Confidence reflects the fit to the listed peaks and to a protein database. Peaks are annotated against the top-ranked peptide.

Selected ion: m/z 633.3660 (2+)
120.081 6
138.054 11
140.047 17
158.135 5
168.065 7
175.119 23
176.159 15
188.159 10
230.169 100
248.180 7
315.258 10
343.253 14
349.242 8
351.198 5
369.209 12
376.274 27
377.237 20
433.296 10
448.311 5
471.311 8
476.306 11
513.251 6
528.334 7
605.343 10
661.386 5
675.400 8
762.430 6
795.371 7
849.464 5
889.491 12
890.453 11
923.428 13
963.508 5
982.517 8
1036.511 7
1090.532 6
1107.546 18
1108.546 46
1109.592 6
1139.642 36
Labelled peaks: 376.27 = y1 +K(tmt), 605.34 = y4 +GGD, 889.49 = y7 +VGQ, 377.24 = b1 +(tmt)-F, 476.31 = b2 +V, 661.39 = b4 +GQ, 890.45 = b7 +GGD, 349.24 = a1, 448.31 = a2, 120.08 = Imm-F, 230.17 = tag ion
Possible identities:
#1 (tmt)-FVGQGGDK(tmt), probability 95%
Theoretical neutral mass: 1264.7181 Da
Backbone bonds with an ion: 4 of 7
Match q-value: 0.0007
From protein: CID domain-containing protein (NEMVEDRAFT_v1g106870, A7S712)
Residues: 91-98
Organism: Nematostella vectensis
Observed mass: 1264.717 Da
Order not shown by the fragments: G3-Q4, G5-D7

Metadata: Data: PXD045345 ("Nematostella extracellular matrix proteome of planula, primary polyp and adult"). Taxon: Nematostella vectensis. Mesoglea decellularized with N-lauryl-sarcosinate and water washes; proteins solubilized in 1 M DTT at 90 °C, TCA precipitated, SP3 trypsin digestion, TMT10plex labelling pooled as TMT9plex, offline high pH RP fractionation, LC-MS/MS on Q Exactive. Conditions of this sample: material: decellularized mesoglea (extracellular matrix). The peptides result from digestion with trypsin. Recorded on Q Exactive.